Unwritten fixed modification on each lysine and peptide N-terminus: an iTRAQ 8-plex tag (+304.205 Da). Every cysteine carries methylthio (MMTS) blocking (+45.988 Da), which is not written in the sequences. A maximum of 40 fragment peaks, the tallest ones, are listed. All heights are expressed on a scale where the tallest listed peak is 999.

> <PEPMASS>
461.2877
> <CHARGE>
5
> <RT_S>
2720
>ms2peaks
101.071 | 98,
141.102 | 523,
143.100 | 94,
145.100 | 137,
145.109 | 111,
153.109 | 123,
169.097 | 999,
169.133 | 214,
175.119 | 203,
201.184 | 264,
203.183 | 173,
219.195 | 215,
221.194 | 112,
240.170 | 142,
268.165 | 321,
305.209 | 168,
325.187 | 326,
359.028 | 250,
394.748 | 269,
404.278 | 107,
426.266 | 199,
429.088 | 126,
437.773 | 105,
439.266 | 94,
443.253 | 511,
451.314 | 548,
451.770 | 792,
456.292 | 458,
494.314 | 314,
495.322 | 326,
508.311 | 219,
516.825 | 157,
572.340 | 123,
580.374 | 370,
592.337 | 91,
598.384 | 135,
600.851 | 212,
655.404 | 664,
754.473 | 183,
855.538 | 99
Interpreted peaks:
m/z 175.119: y1 +R
m/z 456.292: y4 +PAI
m/z 495.322: y6²⁺ +TK
m/z 580.374: y8²⁺ +GI
m/z 404.278: b1 +V
m/z 394.748: b4²⁺ +LRD
m/z 451.770: b5²⁺ +N
m/z 508.311: b6²⁺ +I
m/z 572.340: b7²⁺ +Q
m/z 600.851: b8²⁺ +G
m/z 439.266: y4-NH3
m/z 443.253: b5-NH3²⁺
m/z 592.337: b8-NH3²⁺
m/z 101.071: imm(Q)
m/z 305.209: intact tag
Best match: VLRDNIQGITKPAIR
Conf.: secure, 99%
PTMs: only the fixed ones; Chemical formula: C88[13C]14H180N30[15N]2O27; Precursor mass error: -3.7 ppm; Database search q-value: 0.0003; Precursor neutral mass: 2301.402 Da; Residues whose order the peaks leave open: L2-D4, T10-K11, P12-I14

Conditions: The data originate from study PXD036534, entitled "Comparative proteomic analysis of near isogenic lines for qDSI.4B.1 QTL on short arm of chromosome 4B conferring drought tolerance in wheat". Organism(s): Triticum aestivum. Experimental condition: strain: near-isogenic line pair qDSI.4B.1-8; material: flag leaf; time: 7 days after anthesis; fraction: 8. The enzyme used for digestion was trypsin. Data were collected on Q Exactive HF.